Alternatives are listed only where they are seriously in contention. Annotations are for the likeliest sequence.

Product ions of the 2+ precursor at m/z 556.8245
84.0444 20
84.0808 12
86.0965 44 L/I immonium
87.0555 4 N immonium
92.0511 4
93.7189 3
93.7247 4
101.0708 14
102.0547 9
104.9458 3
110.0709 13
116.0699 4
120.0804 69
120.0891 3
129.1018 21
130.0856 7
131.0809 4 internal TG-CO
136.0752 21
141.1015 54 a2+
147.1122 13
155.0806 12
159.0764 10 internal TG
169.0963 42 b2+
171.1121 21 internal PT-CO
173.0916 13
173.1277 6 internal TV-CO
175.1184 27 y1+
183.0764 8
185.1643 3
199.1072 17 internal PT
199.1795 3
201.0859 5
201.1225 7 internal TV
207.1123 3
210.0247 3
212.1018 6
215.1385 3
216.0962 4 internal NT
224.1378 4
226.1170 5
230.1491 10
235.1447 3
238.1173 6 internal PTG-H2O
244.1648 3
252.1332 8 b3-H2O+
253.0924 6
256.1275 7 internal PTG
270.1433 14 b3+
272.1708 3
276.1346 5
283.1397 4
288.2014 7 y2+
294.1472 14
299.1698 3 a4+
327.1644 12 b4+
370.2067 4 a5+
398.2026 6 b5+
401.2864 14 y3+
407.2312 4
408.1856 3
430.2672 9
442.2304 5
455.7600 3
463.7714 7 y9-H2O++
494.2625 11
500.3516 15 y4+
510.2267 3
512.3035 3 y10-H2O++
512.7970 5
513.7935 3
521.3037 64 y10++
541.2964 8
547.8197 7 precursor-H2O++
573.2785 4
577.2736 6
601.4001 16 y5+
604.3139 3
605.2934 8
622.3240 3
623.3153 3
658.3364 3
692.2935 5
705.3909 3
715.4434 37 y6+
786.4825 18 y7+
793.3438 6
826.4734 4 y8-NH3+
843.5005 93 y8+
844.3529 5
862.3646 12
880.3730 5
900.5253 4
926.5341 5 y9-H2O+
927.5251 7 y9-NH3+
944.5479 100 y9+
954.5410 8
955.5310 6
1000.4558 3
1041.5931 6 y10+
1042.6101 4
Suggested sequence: APTGANTVLLR, probability 99%
Chemical formula: C48H85N15O15 | Calculated monoisotopic mass: 1111.6350 Da | Matched intensity: 59% | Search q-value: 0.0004 | Measured neutral mass: 1111.634 Da | Residues the ladder does not order: none

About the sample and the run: The sample: organism: bacterioplankton community (unclassified bacteria); material: seawater, 0.2-3 µm filter fraction (free-living bacteria); setting: coastal North Sea, 1 m depth, spring phytoplankton bloom; time: sampling day 7; time of day: 9 pm (late); fraction: gel slice 19. Enzyme used for proteolysis: trypsin. Acquisition details: instrument Q Exactive, fragmentation HCD.